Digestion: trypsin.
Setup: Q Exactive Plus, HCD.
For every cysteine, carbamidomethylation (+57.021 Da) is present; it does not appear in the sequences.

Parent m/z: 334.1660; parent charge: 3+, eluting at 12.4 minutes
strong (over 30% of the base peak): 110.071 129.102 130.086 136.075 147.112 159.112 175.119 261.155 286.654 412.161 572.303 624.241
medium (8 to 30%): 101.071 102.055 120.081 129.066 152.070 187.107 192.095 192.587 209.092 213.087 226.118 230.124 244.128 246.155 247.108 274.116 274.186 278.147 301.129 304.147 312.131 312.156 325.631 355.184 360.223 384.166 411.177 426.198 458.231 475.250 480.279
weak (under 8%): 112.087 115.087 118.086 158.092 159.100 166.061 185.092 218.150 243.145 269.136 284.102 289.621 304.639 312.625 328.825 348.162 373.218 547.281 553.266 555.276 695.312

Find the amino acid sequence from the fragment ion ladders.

For the precursor at m/z 334.1660 in charge state 3+, the neutral mass is 999.476 Da.

From a start of water plus a proton (19.018), the y ions read from the C-terminal end:
y1 147.112: +128.094 = K
y2 261.155: +114.043 = N
y3 360.223: +99.068 = V
y4 475.250: +115.027 = D
y5 572.303: +97.053 = P
From the last y ion to the whole peptide (MH+): 428.18 = an open gap

Reading, N- to C-terminus: (428.18 Da)PDVNK (unresolved stretches are given as masses).

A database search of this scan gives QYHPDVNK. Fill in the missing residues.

- QYH: calculated 428.181, observed 428.18
The whole peptide comes to 999.477 Da, against 999.476 measured.

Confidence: 99%
Peak annotations:
147.11	y1
261.16	y2
360.22	y3
475.25	y4
572.30	y5
286.65	y5++
355.18	y6++
129.10	y1-H2O
130.09	y1-NH3
243.15	y2-H2O
244.13	y2-NH3
555.28	y5-NH3
274.12	b2-H2O
411.18	b3-H2O
412.16	b3-NH3
624.24	b5-NH3
312.13	b5-H2O++
312.63	b5-NH3++
101.07	a1
185.09	internal PD-CO
213.09	internal PD
301.13	internal YH
312.16	internal PDV
426.20	internal PDVN
110.07	H immonium
136.08	Y immonium